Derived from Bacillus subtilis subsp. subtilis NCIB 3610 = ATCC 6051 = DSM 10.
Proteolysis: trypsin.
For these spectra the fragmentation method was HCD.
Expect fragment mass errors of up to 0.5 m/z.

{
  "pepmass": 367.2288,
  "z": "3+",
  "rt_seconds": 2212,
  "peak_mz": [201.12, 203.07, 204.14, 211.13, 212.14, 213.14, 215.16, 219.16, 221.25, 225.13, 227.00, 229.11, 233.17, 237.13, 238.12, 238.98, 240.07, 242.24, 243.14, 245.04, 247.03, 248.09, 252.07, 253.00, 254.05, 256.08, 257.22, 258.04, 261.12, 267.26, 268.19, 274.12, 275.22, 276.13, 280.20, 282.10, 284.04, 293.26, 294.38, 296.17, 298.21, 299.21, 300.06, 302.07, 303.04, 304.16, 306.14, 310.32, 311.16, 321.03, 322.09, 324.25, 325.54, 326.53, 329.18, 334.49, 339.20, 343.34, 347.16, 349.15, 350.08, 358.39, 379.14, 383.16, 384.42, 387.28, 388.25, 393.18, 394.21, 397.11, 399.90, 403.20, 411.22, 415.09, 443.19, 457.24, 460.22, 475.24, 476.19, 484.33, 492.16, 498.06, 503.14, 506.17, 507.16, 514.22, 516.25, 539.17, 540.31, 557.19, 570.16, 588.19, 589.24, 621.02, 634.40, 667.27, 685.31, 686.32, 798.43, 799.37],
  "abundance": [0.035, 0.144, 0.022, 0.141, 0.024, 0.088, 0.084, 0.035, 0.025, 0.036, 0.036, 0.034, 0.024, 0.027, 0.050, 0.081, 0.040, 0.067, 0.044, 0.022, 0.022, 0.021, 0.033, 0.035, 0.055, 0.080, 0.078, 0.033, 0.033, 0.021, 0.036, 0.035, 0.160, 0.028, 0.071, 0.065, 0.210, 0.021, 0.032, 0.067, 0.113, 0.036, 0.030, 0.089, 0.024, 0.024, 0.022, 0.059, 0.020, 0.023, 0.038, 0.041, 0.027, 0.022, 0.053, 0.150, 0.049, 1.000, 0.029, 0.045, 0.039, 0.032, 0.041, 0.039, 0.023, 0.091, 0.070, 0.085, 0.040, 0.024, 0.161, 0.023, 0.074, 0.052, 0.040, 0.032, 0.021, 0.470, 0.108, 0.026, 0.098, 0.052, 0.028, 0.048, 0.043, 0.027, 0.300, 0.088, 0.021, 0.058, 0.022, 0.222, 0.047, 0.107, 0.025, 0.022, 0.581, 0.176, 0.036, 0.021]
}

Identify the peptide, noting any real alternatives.
DSVLPISLKK [99%]

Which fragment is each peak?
{"343.34": "y6^2", "685.31": "y6", "475.24": "y4", "588.19": "y5", "284.04": "b3-H2O", "686.32": "y6 M+1", "399.90": "y7^2", "275.22": "y2", "203.07": "b2", "476.19": "y4 M+1", "302.07": "b3", "415.09": "b4", "589.24": "y5 M+1", "798.43": "y7", "799.37": "y7 M+1"}

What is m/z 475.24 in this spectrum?
The signal at m/z 475.24 is annotated y4: the last 4 residues (SLKK), charge 1+.

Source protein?
Putative 8-oxo-dGTP diphosphatase YtkD (ytkD, O35013), residues 141 to 150.

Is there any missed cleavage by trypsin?
Missed cleavage count: 1; located after K9.